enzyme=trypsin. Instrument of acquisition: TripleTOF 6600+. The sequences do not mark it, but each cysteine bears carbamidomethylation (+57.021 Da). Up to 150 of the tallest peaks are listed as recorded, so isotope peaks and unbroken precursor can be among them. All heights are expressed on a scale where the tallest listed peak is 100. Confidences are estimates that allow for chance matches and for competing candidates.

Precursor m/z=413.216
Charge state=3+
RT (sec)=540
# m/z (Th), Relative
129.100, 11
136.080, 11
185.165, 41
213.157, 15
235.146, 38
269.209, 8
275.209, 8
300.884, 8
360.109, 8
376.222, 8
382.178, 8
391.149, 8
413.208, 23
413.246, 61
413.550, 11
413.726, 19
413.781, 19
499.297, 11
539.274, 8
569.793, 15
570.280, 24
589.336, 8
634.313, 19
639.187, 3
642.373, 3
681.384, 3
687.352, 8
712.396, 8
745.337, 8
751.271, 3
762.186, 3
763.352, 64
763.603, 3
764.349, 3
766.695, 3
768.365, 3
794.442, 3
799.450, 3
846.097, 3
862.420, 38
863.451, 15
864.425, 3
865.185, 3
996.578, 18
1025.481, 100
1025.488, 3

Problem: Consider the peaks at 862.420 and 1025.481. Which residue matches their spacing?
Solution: Here the gap is 163.061, a match for tyrosine (Y) with its residue mass of 163.063.

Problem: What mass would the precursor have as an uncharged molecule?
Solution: 1236.626 Da, i.e. (m/z − 1.00728) × 3.

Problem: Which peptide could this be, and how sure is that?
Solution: VLYVEDDEKK (99%)

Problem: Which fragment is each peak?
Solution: y2 275.21; y5 634.31; y6 763.35; y6++ 382.18; y7 862.42; y8 1025.48; y9++ 569.79; b2 213.16; b3 376.22; y6-H2O 745.34; a2 185.17; y6 isotope 764.35

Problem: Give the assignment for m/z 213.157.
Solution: m/z 213.157 = b2; the first 2 residues (VL), charge 1+.

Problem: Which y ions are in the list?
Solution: y2, y5, y6, y7, y8 and y9.

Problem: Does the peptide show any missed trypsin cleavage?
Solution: No cut occurred after K9, so the count is 1.

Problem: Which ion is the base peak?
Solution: It is y8 at m/z 1025.481: the last 8 residues (YVEDDEKK), charge 1+.